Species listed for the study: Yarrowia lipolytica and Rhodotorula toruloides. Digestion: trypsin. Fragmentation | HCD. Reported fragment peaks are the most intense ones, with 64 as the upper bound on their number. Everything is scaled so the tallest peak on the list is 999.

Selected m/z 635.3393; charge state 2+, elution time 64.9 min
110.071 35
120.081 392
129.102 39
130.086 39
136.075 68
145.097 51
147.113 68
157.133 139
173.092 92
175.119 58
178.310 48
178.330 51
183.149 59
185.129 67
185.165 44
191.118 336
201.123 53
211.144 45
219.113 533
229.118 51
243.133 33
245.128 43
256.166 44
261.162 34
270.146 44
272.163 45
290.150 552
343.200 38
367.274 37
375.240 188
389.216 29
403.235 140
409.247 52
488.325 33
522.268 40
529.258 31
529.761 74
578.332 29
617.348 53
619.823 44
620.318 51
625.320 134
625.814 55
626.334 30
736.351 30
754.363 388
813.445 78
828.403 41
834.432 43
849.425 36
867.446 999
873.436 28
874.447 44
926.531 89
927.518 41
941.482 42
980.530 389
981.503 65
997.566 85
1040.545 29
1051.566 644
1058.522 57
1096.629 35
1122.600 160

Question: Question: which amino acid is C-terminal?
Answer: K, lysine.

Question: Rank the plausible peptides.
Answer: FAAILETDYVK [high, 99%]

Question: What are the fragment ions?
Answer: immonium F (120.08), y1-H2O (129.10), y1-NH3 (130.09), immonium Y (136.08), y1 (147.11), int(AI-CO) (157.13), int(AI) (185.13), a2 (191.12), b2 (219.11), int(LE) (243.13), int(AAI) (256.17), b3 (290.15), a4 (375.24), b4 (403.24), y3 (409.25), y5 (625.32), precursor-H2O^2 (626.33), y6-H2O (736.35), y6 (754.36), y7 (867.45), y8 (980.53), y9 (1051.57), y10 (1122.60)

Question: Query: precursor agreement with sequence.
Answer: The calculated m/z is 635.3399, so the error is -0.9 ppm.

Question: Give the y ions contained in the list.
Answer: y1, y3, y5, y6, y7, y8, y9 and y10.

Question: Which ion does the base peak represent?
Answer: It is y7 at m/z 867.446: the last 7 residues (LETDYVK), charge 1+.

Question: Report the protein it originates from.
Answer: DNA topoisomerase I (RHTO0S_06e06898g, A0A061B2D8, Rhodotorula toruloides), residues 331 to 341 (shared; other genes: 3).